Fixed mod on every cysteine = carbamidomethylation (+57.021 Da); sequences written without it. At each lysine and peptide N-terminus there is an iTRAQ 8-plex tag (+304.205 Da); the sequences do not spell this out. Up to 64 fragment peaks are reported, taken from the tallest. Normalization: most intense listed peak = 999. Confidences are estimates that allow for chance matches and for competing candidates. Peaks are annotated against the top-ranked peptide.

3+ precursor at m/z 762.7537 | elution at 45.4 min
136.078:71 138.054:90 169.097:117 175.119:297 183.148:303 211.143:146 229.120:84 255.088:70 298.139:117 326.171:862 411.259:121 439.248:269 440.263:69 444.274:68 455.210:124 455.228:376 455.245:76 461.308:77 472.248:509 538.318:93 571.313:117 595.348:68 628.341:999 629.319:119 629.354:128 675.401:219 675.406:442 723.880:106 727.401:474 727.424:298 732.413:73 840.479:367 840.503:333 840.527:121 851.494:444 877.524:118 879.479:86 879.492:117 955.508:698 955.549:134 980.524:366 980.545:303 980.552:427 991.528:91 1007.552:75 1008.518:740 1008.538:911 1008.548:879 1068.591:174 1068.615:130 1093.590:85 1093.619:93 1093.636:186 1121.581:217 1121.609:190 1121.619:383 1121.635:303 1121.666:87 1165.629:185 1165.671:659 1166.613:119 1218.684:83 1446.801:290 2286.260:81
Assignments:
ion	m/z
y1 +R	175.119
y4 +PAE	472.248
y5 +V	571.313
y6 +G	628.341
y7 +V	727.401
y8 +L	840.503
y9 +D	955.508
y10 +L	1068.615
y11 +P	1165.671
b1 +R	461.308
b3 +VD	675.406
b5 +GF	879.492
b6 +E	1008.538
b7 +I	1121.619
b8 +P	1218.684
b10 +LD	1446.801
y4-NH3	455.228
b6-NH3	991.528
a6	980.545
a7	1093.619
prec	2286.260
internal PA	169.097
internal IP-CO	183.148
internal IP	211.143
internal PAE	298.139
internal PLD	326.171
internal PLDLV	538.318
Ranked matches:
1. RVDGFEIPLDLVGVPAER [near certain, 99%]
PTMs: only the fixed ones
Calculated monoisotopic mass: 2285.2686 Da
Precursor mass error: -12.8 ppm
Bonds covered: 13 of 17
From protein: NAD-dependent epimerase/dehydratase domain-containing protein (Ahy_Scaffold1g107400, A0A444WVP5)
Protein's organism: Arachis hypogaea

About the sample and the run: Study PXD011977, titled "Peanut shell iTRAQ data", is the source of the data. organism=Arachis hypogaea. The protease here was trypsin. Acquisition instrument: TripleTOF 5600.